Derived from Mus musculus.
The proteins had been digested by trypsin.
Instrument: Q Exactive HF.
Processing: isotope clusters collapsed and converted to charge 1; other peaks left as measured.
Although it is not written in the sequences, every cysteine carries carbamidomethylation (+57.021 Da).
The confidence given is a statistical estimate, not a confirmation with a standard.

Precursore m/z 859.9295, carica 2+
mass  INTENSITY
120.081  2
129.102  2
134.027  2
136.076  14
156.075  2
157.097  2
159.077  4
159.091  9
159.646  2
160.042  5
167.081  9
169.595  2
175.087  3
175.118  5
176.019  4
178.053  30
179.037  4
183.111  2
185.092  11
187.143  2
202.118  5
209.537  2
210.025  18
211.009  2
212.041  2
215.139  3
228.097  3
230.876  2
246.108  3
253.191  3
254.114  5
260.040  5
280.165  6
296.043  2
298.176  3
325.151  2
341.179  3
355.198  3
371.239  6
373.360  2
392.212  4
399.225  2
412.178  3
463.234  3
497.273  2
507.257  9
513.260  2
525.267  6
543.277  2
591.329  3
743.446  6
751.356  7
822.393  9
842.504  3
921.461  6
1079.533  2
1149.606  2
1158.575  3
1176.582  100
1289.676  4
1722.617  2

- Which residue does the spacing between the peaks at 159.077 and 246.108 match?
  The gap comes to 87.031. The residue that fits is serine (S), residue mass 87.032.

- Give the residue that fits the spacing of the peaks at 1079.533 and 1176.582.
  Between the peaks lies a gap of 97.049, matching proline (P), for which the residue mass is 97.053.

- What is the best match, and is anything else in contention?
  TGSPSLPSAVACGYPVR
Reliability: 0.99

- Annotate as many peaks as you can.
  [(175.118, "y1"), (371.239, "y3"), (591.329, "y5"), (751.356, "y6"), (822.393, "y7"), (921.461, "y8"), (1079.533, "y10"), (1176.582, "y11"), (1289.676, "y12"), (159.077, "b2"), (246.108, "b3"), (543.277, "b6"), (1158.575, "y11-H2O"), (228.097, "b3-H2O"), (325.151, "b4-H2O"), (412.178, "b5-H2O"), (525.267, "b6-H2O"), (157.097, "internal SP-CO"), (167.081, "internal SP-H2O"), (185.092, "internal SP"), (280.165, "internal PSL-H2O"), (298.176, "internal PSL"), (355.198, "internal PSAV"), (136.076, "imm Y")]

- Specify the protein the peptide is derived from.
  Predicted gene, 56924 (Gm56924, A0A8V5KY98), residues 91 to 107.